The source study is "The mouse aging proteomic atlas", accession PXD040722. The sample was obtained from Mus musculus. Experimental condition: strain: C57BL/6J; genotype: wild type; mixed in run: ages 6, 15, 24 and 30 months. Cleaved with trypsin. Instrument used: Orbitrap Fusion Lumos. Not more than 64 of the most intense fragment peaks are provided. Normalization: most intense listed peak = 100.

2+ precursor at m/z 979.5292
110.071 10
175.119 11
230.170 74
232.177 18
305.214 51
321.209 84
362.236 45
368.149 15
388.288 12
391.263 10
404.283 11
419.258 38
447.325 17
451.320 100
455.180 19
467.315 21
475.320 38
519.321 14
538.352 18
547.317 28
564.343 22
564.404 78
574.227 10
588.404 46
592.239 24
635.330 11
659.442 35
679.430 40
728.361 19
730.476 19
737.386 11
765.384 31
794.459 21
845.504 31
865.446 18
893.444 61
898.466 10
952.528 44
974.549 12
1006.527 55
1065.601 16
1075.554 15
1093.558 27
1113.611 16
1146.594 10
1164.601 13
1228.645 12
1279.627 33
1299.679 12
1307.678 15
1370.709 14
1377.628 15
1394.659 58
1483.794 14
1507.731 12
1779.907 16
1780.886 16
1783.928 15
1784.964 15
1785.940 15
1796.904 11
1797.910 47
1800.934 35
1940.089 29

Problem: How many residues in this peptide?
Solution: 11 amino acid residues.

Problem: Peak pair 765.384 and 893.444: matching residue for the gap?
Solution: With a residue mass of 128.059, glutamine (Q) matches the gap of 128.060.

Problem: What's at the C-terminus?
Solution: That is lysine (K).

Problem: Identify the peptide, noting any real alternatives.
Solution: (tmtpro)-NQW(diox)QLSADDLK(tmtpro)
Confidence in the match: 90%
Competing matches: none found

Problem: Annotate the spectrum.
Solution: {"intact tag": 305.214, "a1": 391.263, "b1": 419.258, "y1": 451.320, "a2": 519.321, "b2": 547.317, "y2": 564.404, "y3": 679.430, "a3": 737.386, "b3": 765.384, "y4": 794.459, "a4": 865.446, "b4": 893.444, "y6": 952.528, "b5": 1006.527, "b6-H2O": 1075.554, "b6": 1093.558, "b7-H2O": 1146.594, "b7": 1164.601, "b8": 1279.627, "b9-NH3": 1377.628, "b9": 1394.659, "b10": 1507.731}

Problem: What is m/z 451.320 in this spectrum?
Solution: m/z 451.320 corresponds to y1, i.e. the last residue (K), charge 1+.